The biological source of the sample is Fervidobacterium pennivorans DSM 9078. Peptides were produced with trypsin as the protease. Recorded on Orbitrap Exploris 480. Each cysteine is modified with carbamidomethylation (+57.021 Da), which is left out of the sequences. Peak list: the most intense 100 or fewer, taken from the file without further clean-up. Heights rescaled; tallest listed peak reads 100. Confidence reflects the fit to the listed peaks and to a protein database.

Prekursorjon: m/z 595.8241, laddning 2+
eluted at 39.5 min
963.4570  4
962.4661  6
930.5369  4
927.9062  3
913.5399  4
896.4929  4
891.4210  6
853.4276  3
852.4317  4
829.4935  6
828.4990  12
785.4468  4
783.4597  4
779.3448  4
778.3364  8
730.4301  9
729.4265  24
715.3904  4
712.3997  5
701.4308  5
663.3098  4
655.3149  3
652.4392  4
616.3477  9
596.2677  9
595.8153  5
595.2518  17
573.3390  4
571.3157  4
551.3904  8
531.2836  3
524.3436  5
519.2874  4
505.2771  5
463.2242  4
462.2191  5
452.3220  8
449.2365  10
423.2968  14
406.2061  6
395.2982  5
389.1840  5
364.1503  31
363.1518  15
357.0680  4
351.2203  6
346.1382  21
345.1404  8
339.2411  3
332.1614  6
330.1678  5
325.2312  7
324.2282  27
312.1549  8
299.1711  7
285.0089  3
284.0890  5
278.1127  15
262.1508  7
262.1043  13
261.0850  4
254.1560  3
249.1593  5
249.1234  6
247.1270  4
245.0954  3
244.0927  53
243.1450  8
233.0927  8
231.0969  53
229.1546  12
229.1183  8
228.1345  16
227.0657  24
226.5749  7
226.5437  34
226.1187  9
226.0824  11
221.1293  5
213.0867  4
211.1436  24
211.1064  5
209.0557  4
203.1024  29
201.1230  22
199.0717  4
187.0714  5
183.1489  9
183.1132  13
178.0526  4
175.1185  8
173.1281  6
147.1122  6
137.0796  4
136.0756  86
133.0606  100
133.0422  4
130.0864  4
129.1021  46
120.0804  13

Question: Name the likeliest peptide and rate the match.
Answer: YNKPLIVTEN [very high]

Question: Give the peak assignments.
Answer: 133.06: y1+, 136.08: imm Y, 137.08: imm Y 13C, 244.09: y2-H2O+, 245.10: y2-H2O+ 13C, 261.09: b2-NH3+, 262.10: y2+, 278.11: b2+, 312.15: int VTE-H2O, 324.23: int PLI, 325.23: int PLI 13C, 330.17: int VTE, 339.24: int KPL, 345.14: y3-H2O+, 363.15: y3+, 389.18: b3-NH3+, 406.21: b3+, 423.30: int PLIV, 452.32: int KPLI, 462.22: y4+, 524.34: int PLIVT, 616.35: b5+, 701.43: a6+, 712.40: b6-NH3+, 729.43: b6+, 730.43: b6+ 13C, 785.45: y7+, 828.50: b7+, 913.54: y8+

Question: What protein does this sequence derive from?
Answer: Beta-glucosidase/6-phospho-beta-glucosidase/beta-galactosidase (Ferpe_1843, H9UEF1), residues 359 to 368.